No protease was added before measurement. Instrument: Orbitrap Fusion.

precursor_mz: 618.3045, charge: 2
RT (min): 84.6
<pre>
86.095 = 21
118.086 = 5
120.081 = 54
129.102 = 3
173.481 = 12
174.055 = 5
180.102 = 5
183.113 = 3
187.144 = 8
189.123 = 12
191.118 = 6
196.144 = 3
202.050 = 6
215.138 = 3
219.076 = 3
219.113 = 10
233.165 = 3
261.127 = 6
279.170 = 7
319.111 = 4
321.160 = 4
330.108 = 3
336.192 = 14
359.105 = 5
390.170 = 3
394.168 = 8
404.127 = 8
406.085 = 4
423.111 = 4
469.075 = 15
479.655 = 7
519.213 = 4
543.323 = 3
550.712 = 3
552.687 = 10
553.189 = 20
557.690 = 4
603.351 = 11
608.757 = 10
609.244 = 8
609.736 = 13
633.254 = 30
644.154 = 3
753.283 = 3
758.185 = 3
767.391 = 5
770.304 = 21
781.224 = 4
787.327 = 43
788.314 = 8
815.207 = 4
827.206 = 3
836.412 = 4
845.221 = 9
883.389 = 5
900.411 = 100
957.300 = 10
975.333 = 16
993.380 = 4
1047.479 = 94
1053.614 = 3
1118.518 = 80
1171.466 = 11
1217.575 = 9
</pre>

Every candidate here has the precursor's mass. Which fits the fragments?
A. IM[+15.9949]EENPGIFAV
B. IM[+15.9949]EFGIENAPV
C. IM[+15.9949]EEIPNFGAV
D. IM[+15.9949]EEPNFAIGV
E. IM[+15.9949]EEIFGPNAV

A, peptide IM[+15.9949]EENPGIFAV. Count of matched b and y ions: 12 for A, 5 for B, 7 for C, 5 for D and 7 for E.

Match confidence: 0.99
Peak annotations:
| m/z | ion |
|---|---|
| 900.411 | b8 |
| 1047.479 | b9 |
| 1118.518 | b10 |
| 120.081 | imm F |
| 787.327 | b7 |
| 633.254 | b5 |
| 86.095 | imm L/I |
| 770.304 | b7-NH3 |
| 336.192 | y3 |
| 189.123 | y2 |
| 603.351 | y6 |
| 219.113 | internal FA |
| 261.127 | b2 |
| 191.118 | internal FA-CO |
| 118.086 | y1 |
| 883.389 | b8-NH3 |
| 836.412 | b8-CH4SO |
| 519.213 | b4 |
| 390.170 | b3 |